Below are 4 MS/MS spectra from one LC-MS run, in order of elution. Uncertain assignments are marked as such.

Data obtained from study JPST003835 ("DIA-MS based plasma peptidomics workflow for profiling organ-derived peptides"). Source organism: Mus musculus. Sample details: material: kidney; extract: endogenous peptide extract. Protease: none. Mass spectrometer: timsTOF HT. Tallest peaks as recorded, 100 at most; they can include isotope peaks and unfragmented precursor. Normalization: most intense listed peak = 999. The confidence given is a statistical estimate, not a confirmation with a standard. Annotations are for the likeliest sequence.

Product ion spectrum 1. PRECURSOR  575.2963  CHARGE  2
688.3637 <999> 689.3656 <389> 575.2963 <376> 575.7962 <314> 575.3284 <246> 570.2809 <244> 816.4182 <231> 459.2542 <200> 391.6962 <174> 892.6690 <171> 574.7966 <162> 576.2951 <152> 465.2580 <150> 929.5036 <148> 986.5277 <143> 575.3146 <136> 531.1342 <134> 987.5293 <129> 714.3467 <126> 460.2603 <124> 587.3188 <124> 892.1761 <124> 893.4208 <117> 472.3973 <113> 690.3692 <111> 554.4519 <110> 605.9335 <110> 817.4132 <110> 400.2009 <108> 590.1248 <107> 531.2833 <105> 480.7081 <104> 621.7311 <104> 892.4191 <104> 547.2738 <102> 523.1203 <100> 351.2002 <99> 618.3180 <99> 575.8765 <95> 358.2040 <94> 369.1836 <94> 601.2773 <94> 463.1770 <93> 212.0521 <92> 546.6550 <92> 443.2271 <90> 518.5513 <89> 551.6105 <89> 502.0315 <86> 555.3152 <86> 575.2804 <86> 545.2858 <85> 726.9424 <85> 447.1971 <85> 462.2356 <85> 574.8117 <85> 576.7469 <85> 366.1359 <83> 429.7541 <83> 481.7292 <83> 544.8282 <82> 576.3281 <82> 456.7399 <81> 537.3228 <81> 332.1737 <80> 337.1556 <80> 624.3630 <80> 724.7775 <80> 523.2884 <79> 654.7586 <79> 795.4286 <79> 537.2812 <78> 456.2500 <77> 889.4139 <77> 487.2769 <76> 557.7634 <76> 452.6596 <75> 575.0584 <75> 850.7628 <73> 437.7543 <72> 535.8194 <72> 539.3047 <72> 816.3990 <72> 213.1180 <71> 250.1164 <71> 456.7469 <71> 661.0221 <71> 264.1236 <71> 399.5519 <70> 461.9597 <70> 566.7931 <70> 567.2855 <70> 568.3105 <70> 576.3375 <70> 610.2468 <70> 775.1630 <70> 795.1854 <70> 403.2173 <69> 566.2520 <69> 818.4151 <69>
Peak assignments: {"358.2040": "y4", "459.2542": "y5 +T", "587.3188": "y6 +Q", "688.3637": "y7 +T", "816.4182": "y8 +Q", "929.5036": "y9 +L", "465.2580": "y9^2+", "986.5277": "y10 +G", "462.2356": "b4", "570.2809": "y6-NH3", "400.2009": "y8-NH3^2+", "456.2500": "y9-H2O^2+", "456.7399": "y9-NH3^2+", "889.4139": "b9-NH3", "566.7931": "precursor-NH3^2+", "575.2963": "precursor^2+", "460.2603": "y5 M+1", "575.7962": "precursor^2+ M+1", "576.2951": "precursor^2+ M+2", "689.3656": "y7 M+1", "690.3692": "y7 M+2", "987.5293": "y10 M+1"}
Possible sequences:
#1 YGLQTQTGGPK	99%

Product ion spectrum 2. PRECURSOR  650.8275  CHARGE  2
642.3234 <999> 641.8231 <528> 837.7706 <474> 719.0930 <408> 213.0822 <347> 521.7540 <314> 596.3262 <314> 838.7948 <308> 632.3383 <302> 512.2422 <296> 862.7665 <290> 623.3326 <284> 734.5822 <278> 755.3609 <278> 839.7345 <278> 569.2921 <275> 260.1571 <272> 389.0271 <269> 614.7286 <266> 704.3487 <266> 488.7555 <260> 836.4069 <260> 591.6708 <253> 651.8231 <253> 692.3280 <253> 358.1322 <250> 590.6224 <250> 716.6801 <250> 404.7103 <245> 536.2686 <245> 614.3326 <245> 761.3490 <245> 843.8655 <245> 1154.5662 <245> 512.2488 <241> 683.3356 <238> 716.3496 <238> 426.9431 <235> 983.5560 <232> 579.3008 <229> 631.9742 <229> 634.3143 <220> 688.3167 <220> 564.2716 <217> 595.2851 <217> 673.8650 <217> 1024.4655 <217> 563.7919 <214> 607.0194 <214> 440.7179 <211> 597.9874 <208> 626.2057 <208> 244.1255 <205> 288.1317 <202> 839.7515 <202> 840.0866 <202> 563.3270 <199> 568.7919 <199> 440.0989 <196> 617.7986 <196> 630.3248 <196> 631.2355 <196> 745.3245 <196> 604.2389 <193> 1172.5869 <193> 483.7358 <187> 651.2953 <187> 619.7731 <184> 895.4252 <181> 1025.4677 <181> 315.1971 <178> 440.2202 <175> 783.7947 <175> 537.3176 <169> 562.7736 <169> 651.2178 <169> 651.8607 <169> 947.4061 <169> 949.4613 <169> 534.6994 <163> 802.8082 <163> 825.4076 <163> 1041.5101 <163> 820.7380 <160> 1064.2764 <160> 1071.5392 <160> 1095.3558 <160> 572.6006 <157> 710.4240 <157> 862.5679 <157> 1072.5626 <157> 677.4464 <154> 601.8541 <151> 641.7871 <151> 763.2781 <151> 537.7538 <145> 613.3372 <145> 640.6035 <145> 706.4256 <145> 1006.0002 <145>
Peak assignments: {"260.1571": "y2 +LQ", "688.3167": "y6", "1071.5392": "y9 +LNR", "536.2686": "y9^2+", "1172.5869": "y10 +T", "613.3372": "b5", "825.4076": "b7 +PD", "1041.5101": "b9 +SE", "1154.5662": "b10 +L", "213.0822": "b2-NH3", "440.2202": "b4-NH3", "596.3262": "b5-NH3", "895.4252": "b8-NH3", "1024.4655": "b9-NH3", "512.2488": "b9-H2O^2+", "568.7919": "b10-H2O^2+", "315.1971": "a3", "641.8231": "precursor-H2O^2+", "642.3234": "precursor-NH3^2+", "569.2921": "b10-H2O^2+ M+1", "1025.4677": "b9-NH3 M+1"}
Possible sequences:
#1 QTLNRPDSELQ	45%

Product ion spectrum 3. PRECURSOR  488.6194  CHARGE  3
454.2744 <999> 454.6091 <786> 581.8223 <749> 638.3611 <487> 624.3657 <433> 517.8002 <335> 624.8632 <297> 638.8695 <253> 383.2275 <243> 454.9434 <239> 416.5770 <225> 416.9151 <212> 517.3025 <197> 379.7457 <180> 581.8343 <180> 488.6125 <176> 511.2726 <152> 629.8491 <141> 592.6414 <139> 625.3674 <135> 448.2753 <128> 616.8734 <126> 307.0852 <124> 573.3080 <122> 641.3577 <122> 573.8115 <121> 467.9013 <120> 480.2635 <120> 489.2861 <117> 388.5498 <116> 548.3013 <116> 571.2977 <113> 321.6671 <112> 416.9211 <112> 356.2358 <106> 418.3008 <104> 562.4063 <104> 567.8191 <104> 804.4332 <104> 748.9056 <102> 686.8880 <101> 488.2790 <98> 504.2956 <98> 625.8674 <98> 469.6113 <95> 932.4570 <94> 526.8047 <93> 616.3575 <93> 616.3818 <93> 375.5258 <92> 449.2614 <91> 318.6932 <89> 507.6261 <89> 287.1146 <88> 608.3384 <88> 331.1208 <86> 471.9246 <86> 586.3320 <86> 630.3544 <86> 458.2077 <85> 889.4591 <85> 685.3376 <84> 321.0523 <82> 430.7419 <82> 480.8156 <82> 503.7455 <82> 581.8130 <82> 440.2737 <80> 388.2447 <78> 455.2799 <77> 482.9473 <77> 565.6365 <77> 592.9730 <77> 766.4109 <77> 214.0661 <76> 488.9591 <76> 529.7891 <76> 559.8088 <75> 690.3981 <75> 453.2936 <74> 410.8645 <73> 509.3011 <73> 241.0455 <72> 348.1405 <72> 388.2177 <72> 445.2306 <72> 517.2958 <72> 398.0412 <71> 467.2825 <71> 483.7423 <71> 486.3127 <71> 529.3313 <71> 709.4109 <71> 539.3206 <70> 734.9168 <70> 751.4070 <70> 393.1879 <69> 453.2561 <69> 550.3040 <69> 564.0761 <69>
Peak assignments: no assignments
Possible sequences: unidentified

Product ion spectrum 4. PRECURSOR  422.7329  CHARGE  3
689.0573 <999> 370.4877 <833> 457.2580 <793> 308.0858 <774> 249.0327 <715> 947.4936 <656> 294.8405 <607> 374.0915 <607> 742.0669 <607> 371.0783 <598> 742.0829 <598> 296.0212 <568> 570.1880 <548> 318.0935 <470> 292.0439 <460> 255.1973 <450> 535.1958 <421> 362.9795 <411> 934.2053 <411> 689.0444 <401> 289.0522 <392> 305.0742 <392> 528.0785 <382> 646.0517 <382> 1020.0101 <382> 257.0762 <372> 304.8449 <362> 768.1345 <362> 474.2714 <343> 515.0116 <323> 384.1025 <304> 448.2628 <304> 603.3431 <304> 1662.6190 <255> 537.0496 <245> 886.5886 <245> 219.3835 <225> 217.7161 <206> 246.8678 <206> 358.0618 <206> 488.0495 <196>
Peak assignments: no assignments
Possible sequences: no confident match